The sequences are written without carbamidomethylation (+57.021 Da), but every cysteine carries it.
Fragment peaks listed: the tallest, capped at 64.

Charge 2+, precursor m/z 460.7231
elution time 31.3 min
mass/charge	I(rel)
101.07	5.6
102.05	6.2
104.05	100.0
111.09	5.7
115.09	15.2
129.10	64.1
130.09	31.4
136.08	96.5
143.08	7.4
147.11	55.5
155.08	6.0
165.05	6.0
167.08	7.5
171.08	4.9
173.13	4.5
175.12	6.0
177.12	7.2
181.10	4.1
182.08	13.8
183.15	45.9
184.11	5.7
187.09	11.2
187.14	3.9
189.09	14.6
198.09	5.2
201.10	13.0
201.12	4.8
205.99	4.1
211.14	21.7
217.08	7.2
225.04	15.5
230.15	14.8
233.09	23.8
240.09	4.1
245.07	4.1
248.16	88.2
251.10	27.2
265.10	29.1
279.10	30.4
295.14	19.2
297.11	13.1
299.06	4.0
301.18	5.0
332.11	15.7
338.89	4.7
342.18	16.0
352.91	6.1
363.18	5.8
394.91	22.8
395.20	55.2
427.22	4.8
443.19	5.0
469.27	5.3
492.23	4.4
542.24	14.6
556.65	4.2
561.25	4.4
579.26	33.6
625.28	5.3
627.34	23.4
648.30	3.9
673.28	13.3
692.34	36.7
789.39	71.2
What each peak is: 147.11 -> y(1); 248.16 -> y(2); 363.18 -> y(3); 492.23 -> y(4); 579.26 -> y(5); 692.34 -> y(6); 789.39 -> y(7); 395.20 -> y(7)^2; 342.18 -> b(3); 673.28 -> b(6); 129.10 -> y(1)-18; 130.09 -> y(1)-17; 230.15 -> y(2)-18; 561.25 -> y(5)-18; 201.10 -> a(2); 173.13 -> int LS-28; 183.15 -> int PL-28; 189.09 -> int SE-28; 201.12 -> int LS; 211.14 -> int PL; 217.08 -> int SE; 245.07 -> int ED; 332.11 -> int SED; 427.22 -> int PLSE; 542.24 -> int PLSED; 102.05 -> imm E; 104.05 -> imm M
Assignment: MPLSEDTK
P(correct): 99%
PTMs: none
Formula: C38H65N9O15S
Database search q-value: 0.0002
Measured neutral mass: 919.432 Da
Residues the ladder does not order: none

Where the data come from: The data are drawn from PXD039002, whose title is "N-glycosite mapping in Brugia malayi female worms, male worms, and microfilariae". The material is from Brugia malayi. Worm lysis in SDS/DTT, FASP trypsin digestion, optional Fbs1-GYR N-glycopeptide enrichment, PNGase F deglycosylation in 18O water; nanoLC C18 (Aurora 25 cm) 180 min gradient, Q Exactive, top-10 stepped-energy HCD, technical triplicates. Sample conditions: material: whole worms; time: adult female; treatment: PNGase F deglycosylation in 18O water; extract: total tryptic peptides (no enrichment). Proteins were cut into peptides with trypsin. The instrument in this experiment was Q Exactive; ions were fragmented by HCD.